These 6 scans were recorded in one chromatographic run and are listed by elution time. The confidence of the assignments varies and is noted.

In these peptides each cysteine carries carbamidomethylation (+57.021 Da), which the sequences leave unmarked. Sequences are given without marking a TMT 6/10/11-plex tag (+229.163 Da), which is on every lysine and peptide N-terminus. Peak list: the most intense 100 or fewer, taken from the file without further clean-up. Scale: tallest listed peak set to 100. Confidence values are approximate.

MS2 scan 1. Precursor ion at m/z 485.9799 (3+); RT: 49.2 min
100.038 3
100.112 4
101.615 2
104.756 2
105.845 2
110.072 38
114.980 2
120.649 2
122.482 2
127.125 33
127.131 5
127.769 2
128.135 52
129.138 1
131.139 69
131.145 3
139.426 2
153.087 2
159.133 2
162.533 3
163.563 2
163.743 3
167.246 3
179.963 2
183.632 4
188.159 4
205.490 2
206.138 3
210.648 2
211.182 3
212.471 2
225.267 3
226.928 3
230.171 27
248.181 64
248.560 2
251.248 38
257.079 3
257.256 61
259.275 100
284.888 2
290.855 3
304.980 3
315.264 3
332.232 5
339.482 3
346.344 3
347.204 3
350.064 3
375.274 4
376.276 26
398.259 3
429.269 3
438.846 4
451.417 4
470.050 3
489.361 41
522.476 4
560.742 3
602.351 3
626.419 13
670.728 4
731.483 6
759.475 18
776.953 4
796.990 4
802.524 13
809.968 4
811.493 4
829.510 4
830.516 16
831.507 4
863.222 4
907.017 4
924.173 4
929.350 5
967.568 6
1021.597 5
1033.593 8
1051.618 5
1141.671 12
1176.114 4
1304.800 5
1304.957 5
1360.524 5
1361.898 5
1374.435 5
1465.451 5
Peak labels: nothing assigned
ID: unknown
Neutral mass: 1454.918 Da

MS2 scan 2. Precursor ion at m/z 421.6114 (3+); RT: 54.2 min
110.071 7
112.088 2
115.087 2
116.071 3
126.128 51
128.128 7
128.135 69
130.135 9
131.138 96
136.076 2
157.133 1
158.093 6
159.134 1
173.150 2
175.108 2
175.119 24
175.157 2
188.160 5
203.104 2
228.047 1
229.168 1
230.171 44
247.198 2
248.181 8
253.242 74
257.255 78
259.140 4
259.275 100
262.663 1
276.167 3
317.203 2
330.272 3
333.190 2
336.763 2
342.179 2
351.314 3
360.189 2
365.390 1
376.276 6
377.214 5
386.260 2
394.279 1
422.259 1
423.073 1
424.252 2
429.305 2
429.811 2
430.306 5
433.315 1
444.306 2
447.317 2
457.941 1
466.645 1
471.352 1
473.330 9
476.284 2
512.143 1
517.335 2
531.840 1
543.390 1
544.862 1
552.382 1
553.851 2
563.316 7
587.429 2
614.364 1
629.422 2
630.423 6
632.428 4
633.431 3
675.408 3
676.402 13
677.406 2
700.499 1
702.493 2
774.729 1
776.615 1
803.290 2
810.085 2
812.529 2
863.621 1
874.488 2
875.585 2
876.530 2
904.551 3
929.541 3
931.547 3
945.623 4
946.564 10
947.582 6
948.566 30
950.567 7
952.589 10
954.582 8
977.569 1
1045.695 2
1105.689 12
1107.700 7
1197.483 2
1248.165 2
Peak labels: y(1) +R at 175.119, y(2) +T at 276.167, y(3) +T at 377.214, y(4) +V at 476.284, y(5) +S at 563.316, y(6) +L at 676.402, b(1) +K at 587.429, b(3)(2+) +LS at 394.279, b(6)(2+) +VTT at 544.862, y(1)-17 at 158.093, y(2)-17 at 259.140, y(3)-17 at 360.189, immonium R-17 at 112.088, intact tag at 230.171, reporter ion at 126.128, reporter ion at 128.128, reporter ion at 128.135, reporter ion at 130.135, reporter ion at 131.138, y(6) 13C at 677.406
ID: KLSVTTR (0.90)
Calculated monoisotopic mass: 1261.8124 Da
Neutral mass: 1261.812 Da

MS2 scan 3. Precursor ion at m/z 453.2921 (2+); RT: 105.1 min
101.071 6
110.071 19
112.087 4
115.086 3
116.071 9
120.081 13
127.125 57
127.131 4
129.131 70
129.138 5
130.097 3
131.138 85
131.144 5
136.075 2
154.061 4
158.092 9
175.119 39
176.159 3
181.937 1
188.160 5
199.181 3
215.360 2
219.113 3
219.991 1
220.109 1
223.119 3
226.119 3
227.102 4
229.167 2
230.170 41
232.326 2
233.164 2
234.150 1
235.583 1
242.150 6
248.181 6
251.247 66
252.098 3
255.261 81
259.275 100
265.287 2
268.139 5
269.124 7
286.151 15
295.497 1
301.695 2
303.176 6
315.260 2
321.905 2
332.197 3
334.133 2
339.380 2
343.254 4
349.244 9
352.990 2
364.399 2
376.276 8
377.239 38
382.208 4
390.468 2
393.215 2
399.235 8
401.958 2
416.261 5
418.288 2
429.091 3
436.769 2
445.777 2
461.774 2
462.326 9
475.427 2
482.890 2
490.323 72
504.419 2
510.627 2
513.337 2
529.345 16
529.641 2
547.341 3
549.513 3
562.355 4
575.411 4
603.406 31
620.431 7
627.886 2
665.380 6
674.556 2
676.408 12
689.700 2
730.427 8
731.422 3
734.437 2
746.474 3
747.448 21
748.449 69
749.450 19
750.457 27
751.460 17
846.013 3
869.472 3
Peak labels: nothing assigned
ID: unassigned
Neutral mass: 904.570 Da

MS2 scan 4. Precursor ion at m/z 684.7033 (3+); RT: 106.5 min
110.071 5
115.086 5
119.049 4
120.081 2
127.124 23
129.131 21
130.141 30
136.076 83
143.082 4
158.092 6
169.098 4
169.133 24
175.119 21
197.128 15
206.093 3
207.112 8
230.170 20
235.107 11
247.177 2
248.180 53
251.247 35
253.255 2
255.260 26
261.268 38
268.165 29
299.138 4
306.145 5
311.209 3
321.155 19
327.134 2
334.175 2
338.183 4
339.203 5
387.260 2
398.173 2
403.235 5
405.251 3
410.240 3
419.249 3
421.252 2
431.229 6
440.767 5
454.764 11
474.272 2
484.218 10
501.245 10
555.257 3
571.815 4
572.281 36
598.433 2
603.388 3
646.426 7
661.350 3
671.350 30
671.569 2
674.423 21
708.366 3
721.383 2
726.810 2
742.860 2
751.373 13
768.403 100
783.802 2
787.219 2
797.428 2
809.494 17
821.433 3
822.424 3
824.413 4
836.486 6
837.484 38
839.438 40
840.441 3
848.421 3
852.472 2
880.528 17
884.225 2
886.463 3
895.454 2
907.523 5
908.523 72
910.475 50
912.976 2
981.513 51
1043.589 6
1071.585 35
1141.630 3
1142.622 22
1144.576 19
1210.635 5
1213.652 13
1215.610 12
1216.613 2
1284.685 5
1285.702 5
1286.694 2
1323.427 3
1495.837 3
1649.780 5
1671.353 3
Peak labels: nothing assigned
ID: not identified
Neutral mass: 2051.088 Da

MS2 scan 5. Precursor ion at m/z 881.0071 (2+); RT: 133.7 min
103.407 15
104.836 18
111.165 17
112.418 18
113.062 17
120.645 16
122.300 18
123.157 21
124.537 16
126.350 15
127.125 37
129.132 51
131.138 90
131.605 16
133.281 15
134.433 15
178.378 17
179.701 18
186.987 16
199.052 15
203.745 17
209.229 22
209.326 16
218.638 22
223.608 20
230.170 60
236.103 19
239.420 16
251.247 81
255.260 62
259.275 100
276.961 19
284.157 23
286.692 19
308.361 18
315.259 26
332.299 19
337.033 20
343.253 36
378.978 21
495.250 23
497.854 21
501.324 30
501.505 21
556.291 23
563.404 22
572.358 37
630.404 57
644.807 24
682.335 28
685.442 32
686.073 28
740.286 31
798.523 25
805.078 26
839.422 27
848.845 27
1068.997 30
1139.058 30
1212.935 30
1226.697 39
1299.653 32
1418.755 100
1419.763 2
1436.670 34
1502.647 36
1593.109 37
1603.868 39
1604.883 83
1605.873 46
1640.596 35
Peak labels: y(14) at 1418.755, b(1) +L at 343.253, b(3) +GT at 501.324, b(4) +A at 572.358, b(5) +I at 685.442, b(6) +L at 798.523, b(11)-18 at 1226.697, a(1) at 315.259, intact tag at 230.170, reporter ion at 127.125, reporter ion at 129.132, reporter ion at 131.138, y(14) 13C at 1419.763
ID: LGTAILSNTGSQLTR (0.75)
Neutral mass: 1760.000 Da

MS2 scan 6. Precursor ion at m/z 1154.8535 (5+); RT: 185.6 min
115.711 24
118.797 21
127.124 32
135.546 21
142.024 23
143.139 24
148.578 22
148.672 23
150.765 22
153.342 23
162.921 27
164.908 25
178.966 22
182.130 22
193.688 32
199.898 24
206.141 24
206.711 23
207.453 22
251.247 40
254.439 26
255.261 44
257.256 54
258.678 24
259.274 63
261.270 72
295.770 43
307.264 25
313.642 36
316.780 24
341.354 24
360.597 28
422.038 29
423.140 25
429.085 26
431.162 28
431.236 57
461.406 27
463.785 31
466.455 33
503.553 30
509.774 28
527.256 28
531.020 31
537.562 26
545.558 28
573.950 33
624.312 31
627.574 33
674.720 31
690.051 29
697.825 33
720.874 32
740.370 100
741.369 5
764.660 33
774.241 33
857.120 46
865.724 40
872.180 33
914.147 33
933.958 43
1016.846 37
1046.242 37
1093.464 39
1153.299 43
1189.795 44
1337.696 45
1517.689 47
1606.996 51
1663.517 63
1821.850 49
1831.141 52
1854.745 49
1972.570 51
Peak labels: nothing assigned
ID: no confident match
Neutral mass: 5769.231 Da

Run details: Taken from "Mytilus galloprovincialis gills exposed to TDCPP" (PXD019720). Source organism: Mytilus galloprovincialis. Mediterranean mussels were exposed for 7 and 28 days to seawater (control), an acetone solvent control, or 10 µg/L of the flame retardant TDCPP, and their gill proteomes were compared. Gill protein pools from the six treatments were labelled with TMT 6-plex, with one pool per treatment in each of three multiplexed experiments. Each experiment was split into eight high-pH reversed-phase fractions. Proteolytic enzyme: trypsin. Data were collected on LTQ Orbitrap Elite.